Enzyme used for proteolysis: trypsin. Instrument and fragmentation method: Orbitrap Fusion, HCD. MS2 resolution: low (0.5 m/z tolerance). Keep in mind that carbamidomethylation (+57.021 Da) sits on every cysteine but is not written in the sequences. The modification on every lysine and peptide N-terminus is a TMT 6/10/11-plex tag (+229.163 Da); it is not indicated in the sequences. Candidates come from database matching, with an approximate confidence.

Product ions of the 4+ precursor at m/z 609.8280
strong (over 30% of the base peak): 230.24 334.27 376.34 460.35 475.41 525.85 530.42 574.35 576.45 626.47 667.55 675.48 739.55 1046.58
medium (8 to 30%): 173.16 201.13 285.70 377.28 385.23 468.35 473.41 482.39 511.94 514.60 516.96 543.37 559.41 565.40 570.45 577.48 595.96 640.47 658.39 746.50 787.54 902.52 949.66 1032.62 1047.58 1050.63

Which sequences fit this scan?
TEPTEDSGISLEMAAVTVK (prob. 99%)

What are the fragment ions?
376.34 [y1] | 377.28 [y1+i] | 460.35 [b2] | 475.41 [y2] | 559.41 [y3-NH3] | 576.45 [y3] | 577.48 [y3+i] | 595.96 [y9²⁺] | 640.47 [b4-H2O] | 658.39 [b4] | 675.48 [y4] | 746.50 [y5] | 787.54 [b5] | 902.52 [b6] | 1046.58 [b8] | 1047.58 [b8+i]

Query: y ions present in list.
y1, y2, y3, y4, y5 and y9.

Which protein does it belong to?
General transcription factor II-I (GTF2I, P78347), residues 222 to 240.